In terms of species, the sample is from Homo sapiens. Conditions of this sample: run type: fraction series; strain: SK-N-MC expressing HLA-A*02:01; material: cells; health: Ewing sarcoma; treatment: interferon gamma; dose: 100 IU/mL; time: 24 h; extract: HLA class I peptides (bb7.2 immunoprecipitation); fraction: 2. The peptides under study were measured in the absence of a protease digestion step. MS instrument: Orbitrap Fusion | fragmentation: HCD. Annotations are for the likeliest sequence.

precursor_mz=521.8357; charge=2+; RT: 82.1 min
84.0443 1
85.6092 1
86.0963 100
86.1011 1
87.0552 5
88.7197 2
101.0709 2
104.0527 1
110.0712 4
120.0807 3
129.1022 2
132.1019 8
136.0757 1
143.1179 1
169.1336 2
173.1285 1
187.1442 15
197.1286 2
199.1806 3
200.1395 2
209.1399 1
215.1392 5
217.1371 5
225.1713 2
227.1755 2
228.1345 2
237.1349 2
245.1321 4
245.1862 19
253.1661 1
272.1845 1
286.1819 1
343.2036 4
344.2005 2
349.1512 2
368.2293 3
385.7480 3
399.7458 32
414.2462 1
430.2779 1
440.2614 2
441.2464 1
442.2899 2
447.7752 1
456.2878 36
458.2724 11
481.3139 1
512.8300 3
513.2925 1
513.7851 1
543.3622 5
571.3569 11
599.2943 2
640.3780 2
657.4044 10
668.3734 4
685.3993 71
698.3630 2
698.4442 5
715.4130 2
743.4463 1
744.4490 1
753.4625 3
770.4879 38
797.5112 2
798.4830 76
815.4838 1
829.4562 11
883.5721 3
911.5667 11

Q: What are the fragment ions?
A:
y1 +L	132.1019
y2 +L	245.1862
b4	458.2724
b5 +I	571.3569
b5 2+	286.1819
b6 +N	685.3993
b6 2+	343.2036
b7 +I	798.4830
b7 2+	399.7458
b8 +L	911.5667
b8 2+	456.2878
y2-H2O	227.1755
b2-NH3	253.1661
b4-H2O	440.2614
b4-NH3	441.2464
b6-NH3	668.3734
b8-NH3 2+	447.7752
a4	430.2779
a5	543.3622
a6	657.4044
a7	770.4879
a8	883.5721
prec-H2O 2+	512.8300
internal-IN-CO	200.1395
internal-IN	228.1345
imm. L/I	86.0963
imm. N	87.0552

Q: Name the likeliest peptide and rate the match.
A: RISTINILL
Reliability: near certain
Probably co-isolated: TLNSFIHVL, 2+, precursor 522.30. Ions: b2 215.1392, y3 368.2293, y4 481.3139, y6 715.4130, y7 829.4562